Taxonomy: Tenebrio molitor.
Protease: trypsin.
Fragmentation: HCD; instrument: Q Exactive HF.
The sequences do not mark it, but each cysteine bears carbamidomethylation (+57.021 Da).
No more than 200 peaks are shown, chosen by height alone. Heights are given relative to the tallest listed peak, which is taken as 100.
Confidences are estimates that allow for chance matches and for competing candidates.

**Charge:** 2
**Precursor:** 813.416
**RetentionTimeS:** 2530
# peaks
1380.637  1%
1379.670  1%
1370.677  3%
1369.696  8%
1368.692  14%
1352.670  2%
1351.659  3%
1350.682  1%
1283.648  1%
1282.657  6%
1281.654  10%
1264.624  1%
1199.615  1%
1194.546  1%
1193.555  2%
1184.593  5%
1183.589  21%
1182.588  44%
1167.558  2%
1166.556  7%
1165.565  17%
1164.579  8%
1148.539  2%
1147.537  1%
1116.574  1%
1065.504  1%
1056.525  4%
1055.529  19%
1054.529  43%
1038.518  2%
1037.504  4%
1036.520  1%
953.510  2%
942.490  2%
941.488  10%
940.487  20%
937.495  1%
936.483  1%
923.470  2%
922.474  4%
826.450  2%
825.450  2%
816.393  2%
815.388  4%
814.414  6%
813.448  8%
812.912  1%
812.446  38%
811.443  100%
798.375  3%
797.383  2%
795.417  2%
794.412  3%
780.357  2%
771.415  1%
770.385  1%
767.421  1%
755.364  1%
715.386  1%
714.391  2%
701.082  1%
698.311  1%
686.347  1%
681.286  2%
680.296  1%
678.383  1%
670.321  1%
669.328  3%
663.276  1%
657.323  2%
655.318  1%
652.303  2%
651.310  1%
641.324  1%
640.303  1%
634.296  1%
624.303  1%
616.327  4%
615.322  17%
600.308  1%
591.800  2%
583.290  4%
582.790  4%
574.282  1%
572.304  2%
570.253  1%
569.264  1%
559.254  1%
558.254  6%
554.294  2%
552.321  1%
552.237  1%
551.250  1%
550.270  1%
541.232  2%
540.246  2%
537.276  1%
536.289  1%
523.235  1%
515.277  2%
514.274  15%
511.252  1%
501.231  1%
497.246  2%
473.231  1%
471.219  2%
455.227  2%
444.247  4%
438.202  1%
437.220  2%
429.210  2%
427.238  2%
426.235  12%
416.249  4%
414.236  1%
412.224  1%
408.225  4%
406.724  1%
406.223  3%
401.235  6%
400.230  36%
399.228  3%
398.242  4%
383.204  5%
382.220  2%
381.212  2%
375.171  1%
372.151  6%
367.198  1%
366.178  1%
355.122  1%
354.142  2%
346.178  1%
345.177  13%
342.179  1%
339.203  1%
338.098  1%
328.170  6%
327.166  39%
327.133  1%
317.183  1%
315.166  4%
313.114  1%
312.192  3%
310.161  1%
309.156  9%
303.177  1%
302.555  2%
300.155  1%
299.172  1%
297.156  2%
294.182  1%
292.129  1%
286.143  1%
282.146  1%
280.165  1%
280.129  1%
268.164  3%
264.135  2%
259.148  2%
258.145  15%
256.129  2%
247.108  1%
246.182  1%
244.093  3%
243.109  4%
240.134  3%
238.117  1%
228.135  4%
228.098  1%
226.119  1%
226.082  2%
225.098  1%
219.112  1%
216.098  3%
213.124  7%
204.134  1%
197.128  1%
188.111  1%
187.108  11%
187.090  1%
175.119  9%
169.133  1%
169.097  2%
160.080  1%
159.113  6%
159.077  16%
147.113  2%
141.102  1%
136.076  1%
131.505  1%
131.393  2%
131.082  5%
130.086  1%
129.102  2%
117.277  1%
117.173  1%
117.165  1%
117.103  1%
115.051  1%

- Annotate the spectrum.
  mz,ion
175.119,y1
303.177,y2
400.230,y3
514.274,y4
615.322,y5
714.391,y6
811.443,y7
406.223,y7 2+
940.487,y8
1054.529,y9
1182.588,y10
591.800,y10 2+
1281.654,y11
1368.692,y12
159.077,b2
258.145,b3
345.177,b4
444.247,b5
572.304,b6
686.347,b7
815.388,b8
382.220,y3-H2O
383.204,y3-NH3
497.246,y4-NH3
794.412,y7-NH3
922.474,y8-H2O
1036.520,y9-H2O
1037.504,y9-NH3
1164.579,y10-H2O
1165.565,y10-NH3
582.790,y10-H2O 2+
1264.624,y11-NH3
1350.682,y12-H2O
1351.659,y12-NH3
240.134,b3-H2O
327.166,b4-H2O
426.235,b5-H2O
554.294,b6-H2O
797.383,b8-H2O
131.082,a2
317.183,a4
416.249,a5
159.113,int(VS-CO)
169.097,int(VS-H2O)
169.133,int(PV-CO)
187.108,int(VS)
197.128,int(PV)
216.098,int(TN)
226.082,int(NE-H2O)
226.119,int(PQ)
228.135,int(VQ)
243.109,int(QN)
244.093,int(NE)
297.156,int(SVQ-H2O)
315.166,int(SVQ)
342.179,int(VQN)
354.142,int(QNE-H2O)
372.151,int(QNE)
414.236,int(VSVQ)
429.210,int(SVQN)
471.219,int(VQNE)
160.080,b2 iso1
188.111,int(VS) iso1
259.148,b3 iso1
328.170,b4-H2O iso1
346.178,b4 iso1
401.235,y3 iso1
406.724,y7 2+ iso1
427.238,b5-H2O iso1
515.277,y4 iso1
583.290,y10-H2O 2+ iso1
616.327,y5 iso1
795.417,y7-NH3 iso1
812.446,y7 iso1
813.448,y7 iso2
816.393,b8 iso1
923.470,y8-H2O iso1
941.488,y8 iso1
942.490,y8 iso2
1055.529,y9 iso1
1056.525,y9 iso2
1183.589,y10 iso1
1184.593,y10 iso2
1282.657,y11 iso1
1352.670,y12-NH3 iso1
1369.696,y12 iso1

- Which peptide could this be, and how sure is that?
  1) SAVSVQNEPVTNPQR: 0.99

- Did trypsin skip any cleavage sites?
  Missed cleavages: none.

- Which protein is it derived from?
  Uncharacterized protein (GEV33_014427, A0A8J6H608), residues 16 to 30; the same sequence is also encoded elsewhere (other genes: 1).

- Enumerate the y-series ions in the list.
  y1, y2, y3, y4, y5, y6, y7, y8, y9, y10, y11 and y12.

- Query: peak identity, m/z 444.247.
  m/z 444.247 is assigned as b5, that is, the first 5 residues (SAVSV), charge 1+.